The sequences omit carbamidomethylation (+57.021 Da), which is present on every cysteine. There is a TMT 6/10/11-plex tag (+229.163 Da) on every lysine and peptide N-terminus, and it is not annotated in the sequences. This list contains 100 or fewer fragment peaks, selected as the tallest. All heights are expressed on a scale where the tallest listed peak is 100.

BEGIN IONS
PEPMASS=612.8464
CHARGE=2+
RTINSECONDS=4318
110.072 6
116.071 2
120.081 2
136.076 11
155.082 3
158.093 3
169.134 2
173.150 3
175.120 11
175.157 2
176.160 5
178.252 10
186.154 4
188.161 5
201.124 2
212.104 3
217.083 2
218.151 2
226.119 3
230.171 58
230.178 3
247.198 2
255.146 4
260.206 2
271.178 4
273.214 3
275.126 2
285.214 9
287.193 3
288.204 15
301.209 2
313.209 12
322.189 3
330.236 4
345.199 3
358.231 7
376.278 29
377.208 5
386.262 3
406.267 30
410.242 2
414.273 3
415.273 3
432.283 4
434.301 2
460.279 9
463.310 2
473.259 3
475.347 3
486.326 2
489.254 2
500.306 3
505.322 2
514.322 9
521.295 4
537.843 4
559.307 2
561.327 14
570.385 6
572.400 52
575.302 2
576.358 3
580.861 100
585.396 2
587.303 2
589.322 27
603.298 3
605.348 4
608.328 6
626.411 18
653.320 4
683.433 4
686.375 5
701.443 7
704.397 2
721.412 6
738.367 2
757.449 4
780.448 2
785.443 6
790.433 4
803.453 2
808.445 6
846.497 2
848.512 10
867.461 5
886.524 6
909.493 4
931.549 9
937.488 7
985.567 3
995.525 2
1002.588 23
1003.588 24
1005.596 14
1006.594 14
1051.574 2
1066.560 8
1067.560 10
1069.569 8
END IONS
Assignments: 175.120 y1 +R | 288.204 y2 +I | 704.397 y6 | 867.461 y7 +Y | 358.231 b1 +Q | 521.295 b2 +Y | 608.328 b3 +S | 721.412 b4 +L | 808.445 b5 +S | 937.488 b6 +E | 158.093 y1-NH3 | 271.178 y2-NH3 | 790.433 b5-H2O | 330.236 a1 | 780.448 a5 | 909.493 a6 | 136.076 Imm-Y | 230.171 tag ion
Assignment: QYSLSEIR [probable, 90%]
Modifications: only the fixed ones
Chemical formula: C51[13C]4H90N13[15N]O17
Calculated monoisotopic mass: 1223.6713 Da
Precursor mass error: +5.7 ppm
Protein: Cell division protein (Dhaf_2994, B8FYU4)
Protein positions: 544-551
Protein's organism: Desulfitobacterium hafniense
Precursor neutral mass: 1223.678 Da
Order not shown by the fragments: none

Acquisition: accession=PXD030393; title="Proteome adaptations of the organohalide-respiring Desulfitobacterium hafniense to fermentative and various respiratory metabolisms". Sample from Desulfitobacterium hafniense DCB-2. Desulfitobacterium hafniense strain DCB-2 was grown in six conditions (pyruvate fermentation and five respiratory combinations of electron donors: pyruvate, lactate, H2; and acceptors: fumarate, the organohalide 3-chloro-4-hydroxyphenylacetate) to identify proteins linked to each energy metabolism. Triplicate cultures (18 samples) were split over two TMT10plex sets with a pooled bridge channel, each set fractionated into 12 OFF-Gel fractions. Enzyme: trypsin. Spectra were recorded on Orbitrap Fusion Lumos using HCD fragmentation.